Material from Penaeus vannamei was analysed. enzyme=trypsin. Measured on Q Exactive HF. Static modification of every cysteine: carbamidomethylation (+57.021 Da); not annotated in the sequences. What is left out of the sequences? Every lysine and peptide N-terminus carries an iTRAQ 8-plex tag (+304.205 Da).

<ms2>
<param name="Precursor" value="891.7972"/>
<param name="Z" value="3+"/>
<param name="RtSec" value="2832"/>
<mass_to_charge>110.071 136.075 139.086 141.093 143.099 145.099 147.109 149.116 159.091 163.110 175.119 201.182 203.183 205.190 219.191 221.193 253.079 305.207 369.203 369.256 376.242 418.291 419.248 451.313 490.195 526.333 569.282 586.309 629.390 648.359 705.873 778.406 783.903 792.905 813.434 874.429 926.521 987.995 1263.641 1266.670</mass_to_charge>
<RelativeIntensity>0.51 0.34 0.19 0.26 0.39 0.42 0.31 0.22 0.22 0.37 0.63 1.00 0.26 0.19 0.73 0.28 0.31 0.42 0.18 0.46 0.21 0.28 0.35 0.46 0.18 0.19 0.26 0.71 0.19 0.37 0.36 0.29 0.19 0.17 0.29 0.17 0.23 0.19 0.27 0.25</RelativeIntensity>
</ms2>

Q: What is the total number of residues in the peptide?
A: The peptide has 16 residues.

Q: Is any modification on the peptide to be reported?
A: Modifications to report: none.

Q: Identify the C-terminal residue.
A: Arginine, i.e. R.

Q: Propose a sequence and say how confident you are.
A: {"KWQEDDSSYLNLPWQR": "99%"}

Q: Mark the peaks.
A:
immonium Y: 136.075
immonium W: 159.091
y1: 175.119
b1(2+): 369.256
b3(2+): 526.333
y4-NH3: 569.282
y4: 586.309
b5(2+): 648.359
b6(2+): 705.873
b8-H2O(2+): 783.903
b8(2+): 792.905
y6: 813.434
b9(2+): 874.429
y7: 926.521
b11(2+): 987.995
y10: 1263.641